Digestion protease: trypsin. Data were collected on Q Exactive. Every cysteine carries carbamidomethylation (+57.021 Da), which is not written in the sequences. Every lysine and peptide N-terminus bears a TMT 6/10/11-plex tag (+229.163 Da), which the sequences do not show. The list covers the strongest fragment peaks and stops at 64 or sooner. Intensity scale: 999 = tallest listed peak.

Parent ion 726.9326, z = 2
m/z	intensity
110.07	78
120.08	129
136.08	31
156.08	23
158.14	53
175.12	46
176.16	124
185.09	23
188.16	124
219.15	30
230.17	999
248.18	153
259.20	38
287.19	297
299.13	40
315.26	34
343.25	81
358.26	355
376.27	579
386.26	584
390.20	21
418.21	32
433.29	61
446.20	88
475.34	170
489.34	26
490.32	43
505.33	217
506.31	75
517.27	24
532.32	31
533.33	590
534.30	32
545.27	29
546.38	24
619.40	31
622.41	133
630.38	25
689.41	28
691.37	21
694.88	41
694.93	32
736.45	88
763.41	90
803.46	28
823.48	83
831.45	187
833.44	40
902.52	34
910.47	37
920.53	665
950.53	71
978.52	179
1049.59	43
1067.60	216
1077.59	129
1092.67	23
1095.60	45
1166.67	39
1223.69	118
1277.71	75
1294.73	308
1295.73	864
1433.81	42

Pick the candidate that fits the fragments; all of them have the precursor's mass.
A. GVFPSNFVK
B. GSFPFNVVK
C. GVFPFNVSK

Candidate A, GVFPSNFVK. Count of matched b and y ions: 16 for A, 6 for B and 11 for C.

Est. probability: 0.99
Ion assignments: 230.17 tag ion, 920.53 y6, 533.33 b3, 386.26 b2, 376.27 y1, 358.26 a2, 287.19 b1, 505.33 a3, 1067.60 y7, 831.45 b6, 978.52 b7, 475.34 y2, 622.41 y3, 1077.59 b8, 120.08 immonium F, 736.45 y4, 446.20 int(FPSN), 823.48 y5, 950.53 a7, 1049.59 y7-H2O, 299.13 int(PSN), 1166.67 y8, 259.20 a1, 902.52 y6-H2O, 534.30 y7 2+, 545.27 int(PSNFV), 803.46 a6, 630.38 b4, 185.09 int(PS)